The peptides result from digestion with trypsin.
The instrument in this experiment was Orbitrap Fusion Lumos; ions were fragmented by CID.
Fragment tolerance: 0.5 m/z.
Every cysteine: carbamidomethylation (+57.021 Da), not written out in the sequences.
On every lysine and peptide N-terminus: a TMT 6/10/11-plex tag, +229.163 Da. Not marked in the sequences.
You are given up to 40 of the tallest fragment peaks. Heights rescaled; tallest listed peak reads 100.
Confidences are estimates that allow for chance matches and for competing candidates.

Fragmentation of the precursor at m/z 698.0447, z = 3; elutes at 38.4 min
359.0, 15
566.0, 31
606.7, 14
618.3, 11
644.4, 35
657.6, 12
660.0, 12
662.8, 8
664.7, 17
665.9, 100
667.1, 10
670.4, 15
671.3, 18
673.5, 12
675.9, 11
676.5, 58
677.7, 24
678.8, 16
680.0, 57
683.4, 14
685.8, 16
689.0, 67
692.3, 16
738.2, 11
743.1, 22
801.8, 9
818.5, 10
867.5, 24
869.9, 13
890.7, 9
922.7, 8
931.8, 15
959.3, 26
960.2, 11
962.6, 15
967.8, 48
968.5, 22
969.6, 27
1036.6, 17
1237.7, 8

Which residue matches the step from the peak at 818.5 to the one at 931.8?
Difference 113.3, in line with leucine or isoleucine (L/I) (residue mass 113.1).

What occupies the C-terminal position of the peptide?
The residue is arginine (R).

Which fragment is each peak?
m/z 566.0: y8^2
m/z 867.5: y13^2
m/z 692.3: precursor-H2O^3
m/z 962.6: b6
m/z 931.8: y6
m/z 738.2: y11^2
m/z 618.3: b3
m/z 818.5: y5

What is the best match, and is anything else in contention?
EMQQSEAQINTAKR
ID confidence: 99%

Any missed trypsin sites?
Missed cleavages: 1; C-terminal to K13.

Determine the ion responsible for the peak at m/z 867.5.
Ion: y13^2. m/z: 867.5. Corresponds to the last 13 residues (MQQSEAQINTAKR), charge 2+.

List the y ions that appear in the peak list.
y5, y6, y8, y11 and y13.

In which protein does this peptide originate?
Probable ATP-dependent RNA helicase DDX27 (DDX27, Q96GQ7), residues 591 to 604.